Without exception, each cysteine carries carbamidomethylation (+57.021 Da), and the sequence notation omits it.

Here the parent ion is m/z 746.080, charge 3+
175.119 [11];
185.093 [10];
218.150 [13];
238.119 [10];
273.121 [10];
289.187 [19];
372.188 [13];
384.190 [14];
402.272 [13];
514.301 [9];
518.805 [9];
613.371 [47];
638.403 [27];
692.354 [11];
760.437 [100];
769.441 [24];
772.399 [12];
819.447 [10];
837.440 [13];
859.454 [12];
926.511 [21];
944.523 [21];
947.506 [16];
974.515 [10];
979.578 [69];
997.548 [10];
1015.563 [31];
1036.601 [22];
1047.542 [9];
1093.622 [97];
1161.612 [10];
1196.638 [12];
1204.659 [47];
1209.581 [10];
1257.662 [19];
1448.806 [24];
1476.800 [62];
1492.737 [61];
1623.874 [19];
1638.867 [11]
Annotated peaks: 218.150 y2, 289.187 y3, 402.272 y4, 638.403 y6, 769.441 y7, 979.578 y9, 1036.601 y10, 518.805 y10^2, 1093.622 y11, 1476.800 y15, 1623.874 y16, 514.301 b5, 613.371 b6, 760.437 b7, 944.523 b9, 1015.563 b10, 1257.662 b13, 1204.659 y12-NH3, 926.511 b9-H2O, 997.548 b10-H2O, 859.454 b17-H2O^2, 185.093 PS internal, 273.121 NSA internal, 372.188 NSAV internal, 384.190 PSAQ internal
Likeliest peptide: KLNSAVFPSAQGGPLMHVIAAK
Confidence: 0.99
Alternatives: none
Modified residues: none; Elemental formula: C101H166N28O27S; Theoretical neutral mass: 2235.2198 Da; Explained intensity: 76%; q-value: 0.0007; Measured neutral mass: 2235.218 Da; Order taken from the database: K1-A5, P8-S9, P14-L15, H17-V18, A21-K22

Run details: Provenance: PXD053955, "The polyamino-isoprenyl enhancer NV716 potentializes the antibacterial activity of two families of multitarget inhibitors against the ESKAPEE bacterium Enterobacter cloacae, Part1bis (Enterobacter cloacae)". Source species: Enterobacter cloacae. Sample conditions: strain: ATCC 23355; material: cell lysate; extract: streptavidin enrichment of click-labelled proteins. Digestion enzyme: trypsin. Instrument: Q Exactive Plus. The software merged each recognised isotope cluster into one peak at charge 1.